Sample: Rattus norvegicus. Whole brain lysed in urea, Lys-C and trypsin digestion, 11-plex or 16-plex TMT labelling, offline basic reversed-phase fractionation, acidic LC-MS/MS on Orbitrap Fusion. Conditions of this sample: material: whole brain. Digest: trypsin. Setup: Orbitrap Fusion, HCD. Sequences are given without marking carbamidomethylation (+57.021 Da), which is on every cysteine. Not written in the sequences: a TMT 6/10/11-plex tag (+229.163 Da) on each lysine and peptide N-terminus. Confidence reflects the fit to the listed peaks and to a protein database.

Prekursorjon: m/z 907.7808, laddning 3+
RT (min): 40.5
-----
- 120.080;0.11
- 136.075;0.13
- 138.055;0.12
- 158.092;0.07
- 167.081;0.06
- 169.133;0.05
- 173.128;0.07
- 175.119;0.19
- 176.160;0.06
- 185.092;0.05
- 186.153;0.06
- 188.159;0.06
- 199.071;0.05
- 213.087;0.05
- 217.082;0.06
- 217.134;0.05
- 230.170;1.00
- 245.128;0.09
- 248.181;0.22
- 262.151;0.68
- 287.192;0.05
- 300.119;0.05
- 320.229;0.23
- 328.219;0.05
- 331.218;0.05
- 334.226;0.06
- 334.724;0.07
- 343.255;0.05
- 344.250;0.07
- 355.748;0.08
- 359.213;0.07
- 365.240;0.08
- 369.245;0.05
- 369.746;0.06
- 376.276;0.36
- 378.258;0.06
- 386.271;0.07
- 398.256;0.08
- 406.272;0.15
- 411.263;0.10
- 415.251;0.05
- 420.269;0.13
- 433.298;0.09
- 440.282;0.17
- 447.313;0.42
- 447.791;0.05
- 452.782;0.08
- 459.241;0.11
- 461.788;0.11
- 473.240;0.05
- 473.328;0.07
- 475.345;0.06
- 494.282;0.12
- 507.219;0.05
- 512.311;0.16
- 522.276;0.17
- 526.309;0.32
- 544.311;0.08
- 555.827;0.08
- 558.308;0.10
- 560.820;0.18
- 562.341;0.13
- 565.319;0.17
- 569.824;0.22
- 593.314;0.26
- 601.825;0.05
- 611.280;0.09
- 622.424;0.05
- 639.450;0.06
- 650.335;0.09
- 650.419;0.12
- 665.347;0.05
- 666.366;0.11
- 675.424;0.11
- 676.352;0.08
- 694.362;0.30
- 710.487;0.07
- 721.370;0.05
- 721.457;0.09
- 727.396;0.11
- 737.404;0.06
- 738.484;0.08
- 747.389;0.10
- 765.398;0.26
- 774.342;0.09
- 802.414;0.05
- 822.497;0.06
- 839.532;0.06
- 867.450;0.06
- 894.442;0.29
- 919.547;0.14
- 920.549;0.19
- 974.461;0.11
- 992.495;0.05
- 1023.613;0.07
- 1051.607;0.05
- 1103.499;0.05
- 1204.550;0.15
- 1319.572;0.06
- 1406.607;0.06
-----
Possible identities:
#1 RAPLATM[Oxidation]ESLSDTESLYSFDSR (confidence 99%)
Chemical formula: C113[13C]4H186N29[15N]O42S | Calculated monoisotopic mass: 2720.3166 Da | Precursor mass error: +1.5 ppm | Matched intensity: 37% | Backbone bonds with an ion: 15 of 21 | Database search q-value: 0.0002 | Taxon: Rattus norvegicus | Measured neutral mass: 2720.321 Da | Order taken from the database: A2-L4, M7-E8, S15-L16, S18-D20
Ion assignments: 120.080 immonium F, 136.075 immonium Y, 158.092 y1-NH3, 175.119 y1, 230.170 whole tag, 245.128 y2-NH3, 262.151 y2, 334.226 b4++, 369.746 b5++, 386.271 b1, 411.263 b6-H2O++, 420.269 b6++, 440.282 b2-NH3, 507.219 y4-NH3, 558.308 b8++, 593.314 b9-NH3++, 601.825 b9++, 611.280 y5, 650.419 b4-NH3, 710.487 a5, 721.457 b5-NH3, 738.484 b5, 774.342 y6, 822.497 b6-NH3, 839.532 b6, 974.461 y8, 1051.607 b8-CH4SO, 1103.499 y9, 1204.550 y10, 1319.572 y11, 1406.607 y12